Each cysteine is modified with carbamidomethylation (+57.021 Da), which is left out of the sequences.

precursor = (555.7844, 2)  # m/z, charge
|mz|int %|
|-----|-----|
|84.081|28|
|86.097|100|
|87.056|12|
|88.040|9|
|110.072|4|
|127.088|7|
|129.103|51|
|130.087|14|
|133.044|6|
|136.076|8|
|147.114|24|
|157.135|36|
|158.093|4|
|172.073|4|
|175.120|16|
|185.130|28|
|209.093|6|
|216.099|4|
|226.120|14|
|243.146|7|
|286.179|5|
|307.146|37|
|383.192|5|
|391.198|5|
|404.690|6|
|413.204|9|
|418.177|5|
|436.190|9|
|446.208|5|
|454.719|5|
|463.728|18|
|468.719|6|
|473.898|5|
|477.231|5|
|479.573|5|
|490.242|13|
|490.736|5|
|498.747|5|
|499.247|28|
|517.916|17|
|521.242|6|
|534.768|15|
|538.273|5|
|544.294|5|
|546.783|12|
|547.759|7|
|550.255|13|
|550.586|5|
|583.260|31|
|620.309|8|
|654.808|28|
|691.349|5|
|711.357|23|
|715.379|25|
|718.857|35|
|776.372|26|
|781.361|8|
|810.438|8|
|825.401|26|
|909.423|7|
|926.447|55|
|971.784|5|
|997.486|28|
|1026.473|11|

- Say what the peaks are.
  147.114 (y1), 307.146 (y2), 436.190 (y3), 583.260 (y4), 711.357 (y5), 825.401 (y6), 413.204 (y6²⁺), 926.447 (y7), 463.728 (y7²⁺), 997.486 (y8), 499.247 (y8²⁺), 185.130 (b2), 286.179 (b3), 129.103 (y1-H2O), 130.087 (y1-NH3), 418.177 (y3-H2O), 404.690 (y6-NH3²⁺), 909.423 (y7-NH3), 454.719 (y7-H2O²⁺), 490.242 (y8-H2O²⁺), 490.736 (y8-NH3²⁺), 383.192 (b4-NH3), 157.135 (a2), 546.783 (precursor-H2O²⁺), 216.099 (int. TN), 243.146 (int. NK), 84.081 (imm. K-NH3), 86.097 (imm. L/I), 87.056 (imm. N), 133.044 (imm. C(cam))

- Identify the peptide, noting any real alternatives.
  IATNKFECK (firm, 99%)

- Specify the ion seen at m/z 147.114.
  You are looking at y1 at m/z 147.114, which corresponds to the last residue (K), charge 1+.

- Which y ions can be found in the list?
  y1, y2, y3, y4, y5, y6, y7 and y8.

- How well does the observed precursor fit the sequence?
  The expected m/z is 555.7842, making the error +0.3 ppm.

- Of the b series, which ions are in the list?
  b2 and b3.